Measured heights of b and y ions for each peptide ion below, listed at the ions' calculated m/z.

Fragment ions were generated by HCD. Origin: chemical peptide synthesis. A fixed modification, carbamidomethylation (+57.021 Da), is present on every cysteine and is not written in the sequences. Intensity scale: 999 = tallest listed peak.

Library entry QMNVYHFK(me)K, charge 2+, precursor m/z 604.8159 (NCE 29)
147.1128;130 [y1]
260.1064;250 [b2]
289.2234;210 [y2]
436.2918;320 [y3]
475.2664;130 [y7++]
531.7631;340 [b8++]
540.7866;290 [y8++]
573.3508;460 [y4]
736.4141;999 [y5]
835.4825;120 [y6]
949.5254;769 [y7]
1080.5659;230 [y8]

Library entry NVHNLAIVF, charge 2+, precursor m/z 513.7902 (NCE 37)
166.0863;539 [y1]
265.1547;190 [y2]
289.6559;20 [b5++]
351.1775;240 [b3]
465.2205;320 [b4]
578.3045;470 [b5]
649.3416;999 [b6]
762.4257;230 [b7]

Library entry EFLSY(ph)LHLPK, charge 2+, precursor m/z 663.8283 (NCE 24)
147.1128;50 [y1]
244.1656;619 [y2]
277.1183;609 [b2]
357.2496;180 [y3]
390.2024;150 [b3]
469.2308;190 [y7++]
477.2344;30 [b4]
494.3085;120 [y4]
525.7728;789 [y8++]
599.3070;190 [y9++]
607.3926;210 [y5]
720.2640;10 [b5]
833.3481;10 [b6]
850.4222;300 [y6]
937.4543;999 [y7]
970.4070;70 [b7]
1050.5383;589 [y8]
1083.4911;240 [b8]

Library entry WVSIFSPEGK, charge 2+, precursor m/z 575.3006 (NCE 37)
147.1128;30 [y1]
204.1343;330 [y2]
286.1550;140 [b2]
333.1768;70 [y3]
373.1870;50 [b3]
430.2296;999 [y4]
517.2617;330 [y5]
664.3301;200 [y6]
777.4141;50 [y7]
864.4462;280 [y8]
963.5146;50 [y9]

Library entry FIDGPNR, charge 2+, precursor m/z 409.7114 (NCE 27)
175.1190;20 [y1]
261.1598;90 [b2]
376.1867;20 [b3]
386.2146;40 [y3]
443.2361;579 [y4]
558.2631;999 [y5]
671.3471;120 [y6]

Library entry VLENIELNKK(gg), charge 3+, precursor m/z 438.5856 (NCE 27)
213.1598;410 [b2]
308.6925;70 [y4++]
342.2024;110 [b3]
373.2138;20 [y5++]
389.2507;210 [y2]
429.7558;70 [y6++]
456.2453;340 [b4]
486.7773;40 [y7++]
503.2936;589 [y3]
551.2986;100 [y8++]
569.3293;260 [b5]
607.8406;90 [y9++]
616.3777;999 [y4]
698.3719;90 [b6]
745.4203;759 [y5]
858.5043;250 [y6]
972.5472;150 [y7]
1101.5898;30 [y8]

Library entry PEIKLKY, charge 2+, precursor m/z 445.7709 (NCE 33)
182.0812;549 [y1]
227.1026;999 [b2]
291.1865;10 [b5++]
310.1761;589 [y2]
332.7232;20 [y5++]
340.1867;270 [b3]
355.2340;300 [b6++]
397.2445;20 [y6++]
423.2602;260 [y3]
468.2816;210 [b4]
551.3552;320 [y4]
581.3657;220 [b5]
664.4392;440 [y5]
709.4607;50 [b6]
793.4818;350 [y6]

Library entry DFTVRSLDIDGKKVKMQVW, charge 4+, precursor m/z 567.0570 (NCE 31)
205.0972;230 [y1]
263.1026;150 [b2]
304.1656;80 [y2]
364.1503;20 [b3]
459.7651;20 [y7++]
552.3234;160 [y9++]
601.6697;30 [y15+++]
609.8368;50 [y10++]
634.6925;160 [y16+++]
654.6874;10 [b17+++]
666.3788;100 [y11++]
668.3751;999 [y17+++]
687.7102;50 [b18+++]
691.3596;30 [y5]
706.3519;20 [b6]
717.3979;40 [y18+++]
723.8923;70 [y12++]
790.4280;40 [y6]
823.9504;20 [y14++]
918.5229;40 [y7]
934.4629;30 [b8]

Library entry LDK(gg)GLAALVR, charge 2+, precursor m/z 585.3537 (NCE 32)
175.1190;110 [y1]
229.1183;40 [b2]
274.1874;60 [y2]
387.2714;90 [y3]
458.3085;180 [y4]
528.8116;140 [y9++]
529.3456;420 [y5]
641.3617;40 [b5]
642.4297;210 [y6]
699.4512;999 [y7]
712.3988;20 [b6]
783.4359;20 [b7]
941.5891;120 [y8]
995.5884;10 [b9]
1056.6160;100 [y9]

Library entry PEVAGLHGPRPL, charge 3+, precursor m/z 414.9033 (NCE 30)
132.1019;10 [y1]
227.1026;260 [b2]
229.1547;80 [y2]
326.1711;90 [b3]
338.6981;410 [y6++]
352.6899;60 [b7++]
381.2007;30 [b8++]
385.2558;20 [y3]
395.2401;40 [y7++]
397.2082;20 [b4]
423.7509;70 [y8++]
454.2296;60 [b5]
459.2694;280 [y9++]
482.3085;250 [y4]
508.8036;220 [y10++]
539.3300;999 [y5]
567.3137;60 [b6]
573.3250;190 [y11++]
676.3889;320 [y6]
789.4730;30 [y7]
846.4944;110 [y8]
917.5316;170 [y9]